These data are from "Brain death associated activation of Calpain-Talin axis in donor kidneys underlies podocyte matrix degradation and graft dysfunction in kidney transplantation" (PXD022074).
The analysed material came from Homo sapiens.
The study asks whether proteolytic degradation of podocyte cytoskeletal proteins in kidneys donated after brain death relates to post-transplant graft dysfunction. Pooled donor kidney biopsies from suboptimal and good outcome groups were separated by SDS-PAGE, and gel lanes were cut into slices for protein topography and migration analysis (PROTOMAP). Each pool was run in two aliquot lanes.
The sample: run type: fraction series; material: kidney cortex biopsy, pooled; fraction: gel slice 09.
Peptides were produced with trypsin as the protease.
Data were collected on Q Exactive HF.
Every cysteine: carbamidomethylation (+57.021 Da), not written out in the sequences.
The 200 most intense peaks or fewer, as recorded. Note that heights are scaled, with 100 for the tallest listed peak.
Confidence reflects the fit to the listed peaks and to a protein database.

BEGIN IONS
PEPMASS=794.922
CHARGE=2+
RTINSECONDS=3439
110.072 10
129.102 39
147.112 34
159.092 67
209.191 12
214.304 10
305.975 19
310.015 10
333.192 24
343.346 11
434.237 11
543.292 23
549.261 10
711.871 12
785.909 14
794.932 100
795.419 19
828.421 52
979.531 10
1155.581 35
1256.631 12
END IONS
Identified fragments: 147.112 -> y1+ | 333.192 -> y2+ | 434.237 -> y3+ | 549.261 -> y4+ | 543.292 -> b5+ | 828.421 -> b8+ | 1155.581 -> b11+ | 1256.631 -> b12+ | 129.102 -> y1-H2O+ | 785.909 -> precursor-H2O++ | 159.092 -> imm W
What it could be:
  GTRLDGLDLVDTWK [0.90]
Formula: C70H113N19O23
Calculated monoisotopic mass: 1587.8257 Da
Explained intensity: 60%
Source protein: Alkaline phosphatase, tissue-nonspecific isozyme (ALPL, P05186)
Position in protein: 244-257
Protein's organism: Homo sapiens